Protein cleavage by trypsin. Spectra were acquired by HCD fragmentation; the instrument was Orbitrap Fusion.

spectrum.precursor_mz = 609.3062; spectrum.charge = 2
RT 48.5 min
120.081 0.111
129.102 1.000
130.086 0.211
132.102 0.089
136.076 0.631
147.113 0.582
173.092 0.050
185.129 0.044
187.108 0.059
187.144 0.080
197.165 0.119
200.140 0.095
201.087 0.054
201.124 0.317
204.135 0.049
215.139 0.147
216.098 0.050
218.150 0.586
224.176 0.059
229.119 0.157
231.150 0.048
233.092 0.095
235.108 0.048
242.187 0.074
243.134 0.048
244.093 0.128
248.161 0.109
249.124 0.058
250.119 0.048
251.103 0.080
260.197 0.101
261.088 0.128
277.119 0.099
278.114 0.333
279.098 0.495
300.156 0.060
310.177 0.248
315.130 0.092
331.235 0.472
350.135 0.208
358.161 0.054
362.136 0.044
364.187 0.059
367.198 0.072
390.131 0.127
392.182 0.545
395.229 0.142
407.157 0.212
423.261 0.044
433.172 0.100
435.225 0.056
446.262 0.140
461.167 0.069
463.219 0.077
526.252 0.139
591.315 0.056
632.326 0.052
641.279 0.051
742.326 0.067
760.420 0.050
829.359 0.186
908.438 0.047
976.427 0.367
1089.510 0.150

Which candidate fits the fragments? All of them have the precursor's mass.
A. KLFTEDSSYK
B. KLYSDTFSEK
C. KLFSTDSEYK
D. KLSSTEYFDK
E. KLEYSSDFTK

C
Matches (b and y ions) = 7 for A, 4 for B, 10 for C, 4 for D and 6 for E.

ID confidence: high, 99%
Assigned peaks: 147.113: y1 | 310.177: y2 | 526.252: y4 | 641.279: y5 | 742.326: y6 | 829.359: y7 | 976.427: y8 | 1089.510: y9 | 242.187: b2 | 908.438: b8 | 129.102: y1-H2O | 130.086: y1-NH3 | 224.176: b2-H2O | 120.081: immonium F | 136.076: immonium Y